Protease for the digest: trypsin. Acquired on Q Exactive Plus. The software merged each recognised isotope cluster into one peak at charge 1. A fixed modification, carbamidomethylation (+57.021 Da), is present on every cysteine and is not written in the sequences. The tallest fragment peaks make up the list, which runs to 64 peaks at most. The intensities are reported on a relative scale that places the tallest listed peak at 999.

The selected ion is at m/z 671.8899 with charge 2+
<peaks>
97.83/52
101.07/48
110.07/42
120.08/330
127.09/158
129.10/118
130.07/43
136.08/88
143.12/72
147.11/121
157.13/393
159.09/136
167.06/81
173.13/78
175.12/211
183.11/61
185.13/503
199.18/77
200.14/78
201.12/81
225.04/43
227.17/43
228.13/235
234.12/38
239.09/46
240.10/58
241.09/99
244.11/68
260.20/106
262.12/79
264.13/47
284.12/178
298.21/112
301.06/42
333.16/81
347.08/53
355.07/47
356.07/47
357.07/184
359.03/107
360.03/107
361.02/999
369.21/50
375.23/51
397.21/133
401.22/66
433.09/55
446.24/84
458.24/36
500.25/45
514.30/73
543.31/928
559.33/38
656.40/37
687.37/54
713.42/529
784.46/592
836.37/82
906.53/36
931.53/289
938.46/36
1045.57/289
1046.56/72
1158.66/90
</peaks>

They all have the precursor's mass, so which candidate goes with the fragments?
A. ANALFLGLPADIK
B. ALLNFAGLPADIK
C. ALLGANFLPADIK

B, sequence ALLNFAGLPADIK.

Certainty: confident
Ions assigned: imm(F) at 120.08; y1-H2O at 129.10; y1 at 147.11; a2 at 157.13; b2 at 185.13; int. LL-CO at 199.18; int. LN-CO at 200.14; int. LL at 227.17; int. LN at 228.13; int. NF-CO at 234.12; y2 at 260.20; int. NF at 262.12; int. PAD at 284.12; b3 at 298.21; int. NFA at 333.16; y3 at 375.23; int. LPAD at 397.21; int. LNFA at 446.24; y5 at 543.31; b5 at 559.33; y6 at 656.40; y7 at 713.42; y8 at 784.46; y9 at 931.53; y10 at 1045.57; y11 at 1158.66